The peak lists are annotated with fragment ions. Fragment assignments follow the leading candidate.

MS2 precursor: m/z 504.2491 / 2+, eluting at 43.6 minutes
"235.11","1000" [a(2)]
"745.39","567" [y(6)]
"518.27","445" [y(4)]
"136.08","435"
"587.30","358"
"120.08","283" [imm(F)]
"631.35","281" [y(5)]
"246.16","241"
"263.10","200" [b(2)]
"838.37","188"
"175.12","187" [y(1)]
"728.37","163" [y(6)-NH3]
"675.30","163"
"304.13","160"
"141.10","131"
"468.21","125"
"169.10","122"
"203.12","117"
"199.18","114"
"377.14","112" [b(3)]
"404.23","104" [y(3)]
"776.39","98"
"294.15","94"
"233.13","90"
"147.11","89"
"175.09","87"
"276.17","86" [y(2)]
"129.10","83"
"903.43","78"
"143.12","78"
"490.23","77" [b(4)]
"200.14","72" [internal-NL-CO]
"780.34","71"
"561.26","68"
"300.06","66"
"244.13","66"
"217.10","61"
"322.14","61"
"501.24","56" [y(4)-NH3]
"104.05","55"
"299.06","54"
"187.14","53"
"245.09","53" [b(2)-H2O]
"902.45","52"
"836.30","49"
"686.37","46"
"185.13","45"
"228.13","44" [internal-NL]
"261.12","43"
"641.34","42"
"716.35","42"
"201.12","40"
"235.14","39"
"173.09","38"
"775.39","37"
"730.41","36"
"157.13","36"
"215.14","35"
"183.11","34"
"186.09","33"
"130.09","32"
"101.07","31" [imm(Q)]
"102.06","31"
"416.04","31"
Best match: DFNLNQTR
Posterior probability: 0.99
PTMs: none
Monoisotopic mass: 1006.4832 Da
Mass error: +0.4 ppm
Matched intensity: 48%
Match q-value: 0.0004

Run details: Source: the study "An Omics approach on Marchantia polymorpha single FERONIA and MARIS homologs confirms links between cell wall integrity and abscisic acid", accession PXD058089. The origin of the sample is Marchantia polymorpha. Conditions of this sample: run type: fraction series; material: thallus with rhizoids; pooled conditions: Tak-1, Tak-2, Mpfer-1, Mpmri-1; extract: strong cation exchange fractionation; fraction: SCX fraction 5. Enzyme used for proteolysis: trypsin. The instrument was Q Exactive Plus, and the fragmentation method was HCD.